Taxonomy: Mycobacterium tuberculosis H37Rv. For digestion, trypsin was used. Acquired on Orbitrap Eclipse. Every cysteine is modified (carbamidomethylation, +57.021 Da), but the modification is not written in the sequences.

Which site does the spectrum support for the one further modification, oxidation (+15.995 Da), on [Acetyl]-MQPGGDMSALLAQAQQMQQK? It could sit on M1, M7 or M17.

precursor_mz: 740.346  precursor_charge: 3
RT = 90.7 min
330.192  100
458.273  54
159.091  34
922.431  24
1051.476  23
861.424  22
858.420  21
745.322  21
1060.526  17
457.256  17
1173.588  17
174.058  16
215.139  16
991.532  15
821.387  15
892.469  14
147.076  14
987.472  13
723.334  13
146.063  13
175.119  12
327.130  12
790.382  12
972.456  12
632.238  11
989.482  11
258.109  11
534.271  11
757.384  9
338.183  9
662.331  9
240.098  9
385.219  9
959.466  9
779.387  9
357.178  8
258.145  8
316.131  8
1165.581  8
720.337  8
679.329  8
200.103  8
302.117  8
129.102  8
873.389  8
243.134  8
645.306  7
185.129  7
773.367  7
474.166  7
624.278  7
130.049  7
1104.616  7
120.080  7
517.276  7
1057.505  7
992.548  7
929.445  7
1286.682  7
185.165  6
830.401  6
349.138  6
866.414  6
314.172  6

The evidence from b1 at 174.058, b2 at 302.117 and y18^2 at 959.466 fits M7 and not M1. Take y7 at 861.424, y9 at 1060.526 and y10 at 1173.588: this evidence fits M7 and not M17. Answer: M7 ([Acetyl]-MQPGGDM[Oxidation]SALLAQAQQMQQK).

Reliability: confident, 98%
Assigned peaks: y4 at 534.271, y5 +Q at 662.331, y6 +Q at 790.382, y7 +A at 861.424, y8 +Q at 989.482, y9 +A at 1060.526, y10 +L at 1173.588, y11 +L at 1286.682, y18^2 at 959.466, b1 +[Acetyl]-M at 174.058, b2 +Q at 302.117, y1-H2O at 129.102, y2-NH3 at 258.145, y3-H2O at 385.219, y5-NH3 at 645.306, y6-NH3 at 773.367, y8-NH3 at 972.456, a1 at 146.063, int PGGD at 327.130, int PGGDM[Oxidation] at 474.166